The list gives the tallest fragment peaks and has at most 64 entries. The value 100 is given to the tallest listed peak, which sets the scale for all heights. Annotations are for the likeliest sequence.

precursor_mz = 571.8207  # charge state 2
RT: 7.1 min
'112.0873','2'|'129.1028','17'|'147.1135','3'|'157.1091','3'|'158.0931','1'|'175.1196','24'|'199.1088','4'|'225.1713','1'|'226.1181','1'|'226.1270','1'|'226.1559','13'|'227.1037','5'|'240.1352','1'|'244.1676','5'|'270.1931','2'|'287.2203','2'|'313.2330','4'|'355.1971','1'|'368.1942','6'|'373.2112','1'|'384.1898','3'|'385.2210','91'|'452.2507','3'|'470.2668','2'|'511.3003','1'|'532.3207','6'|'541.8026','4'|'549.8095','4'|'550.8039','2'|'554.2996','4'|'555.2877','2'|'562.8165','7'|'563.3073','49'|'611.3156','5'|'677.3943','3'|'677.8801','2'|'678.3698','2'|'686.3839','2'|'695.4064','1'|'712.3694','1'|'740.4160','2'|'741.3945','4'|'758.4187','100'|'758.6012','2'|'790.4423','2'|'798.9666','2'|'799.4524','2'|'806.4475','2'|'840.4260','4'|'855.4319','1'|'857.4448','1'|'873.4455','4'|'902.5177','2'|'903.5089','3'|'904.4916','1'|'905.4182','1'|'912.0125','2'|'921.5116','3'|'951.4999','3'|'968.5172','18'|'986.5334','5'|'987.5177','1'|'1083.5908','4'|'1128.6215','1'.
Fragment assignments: 175.1196 = y1, 532.3207 = y4, 758.4187 = y6, 873.4455 = y7, 986.5334 = y8, 270.1931 = b2, 385.2210 = b3, 611.3156 = b5, 712.3694 = b6, 840.4260 = b7, 968.5172 = b8, 157.1091 = y1-H2O, 158.0931 = y1-NH3, 740.4160 = y6-H2O, 741.3945 = y6-NH3, 855.4319 = y7-H2O, 368.1942 = b3-NH3, 951.4999 = b8-NH3, 562.8165 = parent-H2O 2+, 563.3073 = parent-NH3 2+, 199.1088 = int PE-CO, 227.1037 = int PE, 112.0873 = imm(R-NH3)
Rank 1: RLDPETQKR
Confidence: 0.99
Theoretical neutral mass: 1141.6204 Da
Share of listed intensity explained: 75%
Backbone bonds with an ion: 7 of 8
Protein's organism: Methanococcus maripaludis
Neutral mass: 1141.627 Da
Residues whose order the peaks leave open: P4-E5

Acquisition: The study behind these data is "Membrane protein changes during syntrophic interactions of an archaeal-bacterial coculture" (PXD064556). Organisms in this study: Nitratidesulfovibrio vulgaris str. Hildenborough and Methanococcus maripaludis S2. Conditions of this sample: material: whole cells; medium: CCMA medium, anaerobic, 37 °C; time: stationary phase. The protease used was trypsin. Instrument: Orbitrap Exploris 480; fragmentation: HCD.